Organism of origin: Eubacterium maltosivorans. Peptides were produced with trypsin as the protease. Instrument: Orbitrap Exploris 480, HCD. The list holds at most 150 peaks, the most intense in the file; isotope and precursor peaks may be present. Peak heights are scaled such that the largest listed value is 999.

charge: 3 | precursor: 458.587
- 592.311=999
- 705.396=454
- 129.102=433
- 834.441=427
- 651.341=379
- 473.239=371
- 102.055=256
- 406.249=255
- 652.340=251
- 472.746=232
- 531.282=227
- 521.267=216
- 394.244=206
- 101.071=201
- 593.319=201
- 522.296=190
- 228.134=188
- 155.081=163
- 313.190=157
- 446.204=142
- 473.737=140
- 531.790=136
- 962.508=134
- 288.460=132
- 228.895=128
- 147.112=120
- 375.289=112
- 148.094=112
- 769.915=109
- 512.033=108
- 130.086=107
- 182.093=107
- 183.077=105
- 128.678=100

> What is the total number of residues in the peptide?
12 residues long.

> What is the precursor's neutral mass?
Neutral mass = 3 × (m/z − 1.00728) = 1372.739 Da.

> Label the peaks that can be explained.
[(147.112, "y1"), (406.249, "y3"), (521.267, "y4"), (592.311, "y5"), (705.396, "y6"), (834.441, "y7"), (962.508, "y8"), (531.282, "y9 2+"), (313.190, "b3"), (129.102, "y1-H2O"), (130.086, "y1-NH3"), (472.746, "y8-H2O 2+"), (473.239, "y8-NH3 2+"), (182.093, "b2-H2O"), (183.077, "b2-NH3"), (394.244, "b4-H2O"), (522.296, "b5-H2O"), (651.341, "b6-H2O"), (101.071, "a1"), (228.134, "int. VQ"), (446.204, "int. ADKM"), (102.055, "immonium E"), (473.737, "y8-NH3 2+ iso1"), (593.319, "y5 iso1"), (652.340, "b6-H2O iso1")]

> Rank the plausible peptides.
QAIVQEIADKMK
Assignment confidence: confident, 99%
Could also be: nothing close

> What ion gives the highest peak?
The identity of the m/z 592.311 peak is y5: the last 5 residues (ADKMK), charge 1+.

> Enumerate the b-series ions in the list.
b3.

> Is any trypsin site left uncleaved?
The count is 1, after K10.